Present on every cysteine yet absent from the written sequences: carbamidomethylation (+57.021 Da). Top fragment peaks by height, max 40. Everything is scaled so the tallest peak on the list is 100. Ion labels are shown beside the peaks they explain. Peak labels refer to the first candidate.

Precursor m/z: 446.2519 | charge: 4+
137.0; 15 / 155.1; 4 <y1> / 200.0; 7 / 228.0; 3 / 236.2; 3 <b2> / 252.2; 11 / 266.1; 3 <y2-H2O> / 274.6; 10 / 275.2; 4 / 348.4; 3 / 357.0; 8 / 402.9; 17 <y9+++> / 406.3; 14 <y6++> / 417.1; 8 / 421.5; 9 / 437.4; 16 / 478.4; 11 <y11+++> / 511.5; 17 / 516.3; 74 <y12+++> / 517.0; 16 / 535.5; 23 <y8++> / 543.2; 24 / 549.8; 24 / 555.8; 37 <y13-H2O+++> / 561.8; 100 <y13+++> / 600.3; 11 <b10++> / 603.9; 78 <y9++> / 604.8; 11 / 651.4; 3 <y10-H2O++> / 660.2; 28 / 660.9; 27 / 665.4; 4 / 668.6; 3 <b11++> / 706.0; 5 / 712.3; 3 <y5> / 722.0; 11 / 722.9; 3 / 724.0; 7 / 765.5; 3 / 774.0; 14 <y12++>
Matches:
- VK[+8.0142]NIIHEEVEK[+8.0142]YEK[+8.0142] (very strong)
Mods: a heavy SILAC label on K2, a heavy SILAC label on K11 and a heavy SILAC label on K14
Formula: C61[13C]18H128N14[15N]6O25
Monoisotopic mass: 1780.9785 Da
Precursor mass error: -0.0 ppm
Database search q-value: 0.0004
Source protein: Interferon-induced GTP-binding protein Mx2 (MX2, P20592)
Protein positions: 472-485
Residues whose order the peaks leave open: Y12-E13

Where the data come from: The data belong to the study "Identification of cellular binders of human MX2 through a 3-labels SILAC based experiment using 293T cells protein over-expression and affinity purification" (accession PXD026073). Sample organism: Homo sapiens. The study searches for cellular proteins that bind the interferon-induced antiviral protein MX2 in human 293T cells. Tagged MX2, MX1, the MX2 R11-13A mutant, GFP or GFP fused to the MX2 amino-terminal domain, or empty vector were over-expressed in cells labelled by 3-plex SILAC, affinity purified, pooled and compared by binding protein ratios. Experimental condition: strain: 293T; material: cell lysate; extract: streptavidin affinity purification. Digestion enzyme: trypsin. The instrument used was LTQ Orbitrap Velos. Fragment m/z values are accurate only to about 0.5.